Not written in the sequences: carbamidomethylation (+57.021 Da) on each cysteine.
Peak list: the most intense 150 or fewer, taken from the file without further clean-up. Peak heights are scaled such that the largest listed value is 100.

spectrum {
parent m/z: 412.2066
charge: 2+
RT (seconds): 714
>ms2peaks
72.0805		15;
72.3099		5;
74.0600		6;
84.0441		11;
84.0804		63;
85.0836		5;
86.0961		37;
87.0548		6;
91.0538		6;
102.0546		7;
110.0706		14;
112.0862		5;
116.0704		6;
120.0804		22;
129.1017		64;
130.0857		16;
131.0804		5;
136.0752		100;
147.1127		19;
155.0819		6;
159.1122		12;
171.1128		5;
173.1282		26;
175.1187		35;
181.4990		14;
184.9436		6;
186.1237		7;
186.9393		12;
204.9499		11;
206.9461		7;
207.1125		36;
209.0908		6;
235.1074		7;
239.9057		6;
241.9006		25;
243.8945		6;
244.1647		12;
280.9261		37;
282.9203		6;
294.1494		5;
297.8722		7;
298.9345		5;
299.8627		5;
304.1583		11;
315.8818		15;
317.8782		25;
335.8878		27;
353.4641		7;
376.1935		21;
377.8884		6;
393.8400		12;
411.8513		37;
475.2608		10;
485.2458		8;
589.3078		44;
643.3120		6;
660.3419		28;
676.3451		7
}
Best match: YANVSNR
Conf.: very strong, 98%
Not ruled out: none close
Elemental formula: C34H54N12O12 | Theoretical neutral mass: 822.3984 Da | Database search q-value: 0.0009 | Observed mass: 822.399 Da | Stretches of unproven order: S5-N6
Annotation: 175.1187 (y_1 +R), 376.1935 (y_3 +SN), 475.2608 (y_4 +V), 589.3078 (y_5 +N), 660.3419 (y_6 +A), 235.1074 (b_2 +YA), 643.3120 (y_6-NH3), 207.1125 (a_2), 72.0805 (imm V), 87.0548 (imm N), 112.0862 (imm R-NH3), 136.0752 (imm Y)

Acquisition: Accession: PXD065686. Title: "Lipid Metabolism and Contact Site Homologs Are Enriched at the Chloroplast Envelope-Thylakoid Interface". Taxon: Lathyrus oleraceus. Experimental condition: material: chloroplast membrane fraction; extract: sucrose gradient membrane fraction, in-gel tryptic digest. The protease used was trypsin. Instrument | Orbitrap Eclipse.